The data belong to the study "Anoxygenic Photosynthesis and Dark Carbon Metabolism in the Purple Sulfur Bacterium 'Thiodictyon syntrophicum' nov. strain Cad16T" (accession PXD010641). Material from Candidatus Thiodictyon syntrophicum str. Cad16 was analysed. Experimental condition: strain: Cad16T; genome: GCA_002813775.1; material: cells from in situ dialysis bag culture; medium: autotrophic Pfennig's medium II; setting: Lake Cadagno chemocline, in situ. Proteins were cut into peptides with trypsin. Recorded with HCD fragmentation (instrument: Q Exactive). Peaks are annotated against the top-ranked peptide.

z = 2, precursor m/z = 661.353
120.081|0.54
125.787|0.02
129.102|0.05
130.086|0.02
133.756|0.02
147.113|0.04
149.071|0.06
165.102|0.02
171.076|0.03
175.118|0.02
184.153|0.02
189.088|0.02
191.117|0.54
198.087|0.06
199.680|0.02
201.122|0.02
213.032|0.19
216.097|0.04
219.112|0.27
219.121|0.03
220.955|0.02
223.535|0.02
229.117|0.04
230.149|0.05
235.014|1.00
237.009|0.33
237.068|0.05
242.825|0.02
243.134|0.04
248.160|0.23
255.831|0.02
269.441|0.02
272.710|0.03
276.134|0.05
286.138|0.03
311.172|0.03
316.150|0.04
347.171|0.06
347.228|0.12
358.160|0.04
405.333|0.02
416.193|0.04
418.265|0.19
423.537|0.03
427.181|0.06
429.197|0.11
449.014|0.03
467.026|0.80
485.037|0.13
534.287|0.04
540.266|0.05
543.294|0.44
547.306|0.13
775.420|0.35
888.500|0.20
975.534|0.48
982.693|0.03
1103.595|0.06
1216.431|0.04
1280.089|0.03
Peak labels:
y1 147.113
y2 248.160
y3 347.228
y4 418.265
y5 547.306
y7 775.420
y8 888.500
y9 975.534
y10 1103.595
b2 219.112
b3 347.171
y1-H2O 129.102
y1-NH3 130.086
y2-H2O 230.149
y10-H2O^2+ 543.294
b4-H2O 416.193
a2 191.117
int(QS-H2O) 198.087
int(SL) 201.122
int(QS) 216.097
int(LD) 229.117
int(LE) 243.134
int(FQ) 276.134
int(SLD) 316.150
int(DLE) 358.160
int(DLEA) 429.197
immonium F 120.081
Call: AFQSLDLEAVTK
How sure: 99%
PTMs: none
Chemical formula: C59H96N14O20
Monoisotopic mass: 1320.6925 Da
Intensity explained: 56%
Bonds covered: 9 of 11
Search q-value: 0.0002
Protein: Catalase-peroxidase (katG, A0A2K8U2Z3)
Protein's organism: Candidatus Thiodictyon
Residues whose order the peaks leave open: A1-F2, D6-L7